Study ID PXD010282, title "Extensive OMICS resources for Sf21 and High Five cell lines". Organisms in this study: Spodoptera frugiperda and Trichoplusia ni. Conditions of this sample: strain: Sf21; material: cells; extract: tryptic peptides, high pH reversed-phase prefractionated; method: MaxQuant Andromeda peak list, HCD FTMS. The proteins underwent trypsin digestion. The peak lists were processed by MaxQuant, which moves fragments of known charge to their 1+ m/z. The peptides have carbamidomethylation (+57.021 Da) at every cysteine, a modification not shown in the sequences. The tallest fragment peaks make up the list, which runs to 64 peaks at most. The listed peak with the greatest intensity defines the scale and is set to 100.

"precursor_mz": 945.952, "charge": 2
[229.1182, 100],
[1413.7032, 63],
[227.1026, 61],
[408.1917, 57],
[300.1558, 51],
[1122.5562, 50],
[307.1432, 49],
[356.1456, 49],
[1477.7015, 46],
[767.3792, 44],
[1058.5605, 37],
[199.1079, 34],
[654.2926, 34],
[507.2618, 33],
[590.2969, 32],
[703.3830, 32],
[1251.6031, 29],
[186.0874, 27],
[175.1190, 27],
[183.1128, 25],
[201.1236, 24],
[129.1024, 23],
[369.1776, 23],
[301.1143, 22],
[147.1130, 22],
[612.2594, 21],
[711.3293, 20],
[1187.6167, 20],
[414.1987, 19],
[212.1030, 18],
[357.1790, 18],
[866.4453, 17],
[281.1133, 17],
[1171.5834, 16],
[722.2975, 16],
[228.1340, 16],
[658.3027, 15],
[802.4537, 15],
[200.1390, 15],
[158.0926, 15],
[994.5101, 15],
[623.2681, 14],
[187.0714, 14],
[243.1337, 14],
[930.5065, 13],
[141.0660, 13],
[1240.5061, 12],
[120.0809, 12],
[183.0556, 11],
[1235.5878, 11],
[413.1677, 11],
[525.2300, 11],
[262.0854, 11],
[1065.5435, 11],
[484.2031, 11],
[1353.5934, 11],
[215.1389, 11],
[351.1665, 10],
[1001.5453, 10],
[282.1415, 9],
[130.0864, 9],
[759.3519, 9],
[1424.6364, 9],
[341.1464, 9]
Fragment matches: {"y1": 147.1130, "y2": 307.1432, "y3": 408.1917, "y4": 507.2618, "y5": 654.2926, "y6": 767.3792, "y7": 866.4453, "y8": 994.5101, "y9": 1065.5435, "y10": 1122.5562, "y11": 1251.6031, "y13": 1477.7015, "b2": 229.1182, "b3": 300.1558, "b4": 414.1987, "y1-H2O": 129.1024, "y1-NH3": 130.0864, "y5-CH4SO": 590.2969, "y6-CH4SO": 703.3830, "y7-CH4SO": 802.4537, "y8-CH4SO": 930.5065, "y9-CH4SO": 1001.5453, "y10-CH4SO": 1058.5605, "y11-CH4SO": 1187.6167, "y13-CH4SO": 1413.7032, "b3-H2O": 282.1415, "b6-NH3": 623.2681, "a2": 201.1236, "internal AN-CO": 158.0926, "internal AN": 186.0874, "internal DA": 187.0714, "internal PE-CO": 199.1079, "internal QV-CO": 200.1390, "internal NP": 212.1030, "internal PE": 227.1026, "internal QV": 228.1340, "internal TC": 262.0854, "internal DAN": 301.1143, "internal NPE": 341.1464, "internal PEE": 356.1456, "internal PEEG": 413.1677, "internal PEEGA": 484.2031, "internal PEEGAQ": 612.2594}
Possible sequences:
1) IDANPEEGAQVLM(+15.99)VTCK (99%)
Matched intensity: 80% | Bonds covered: 14 of 16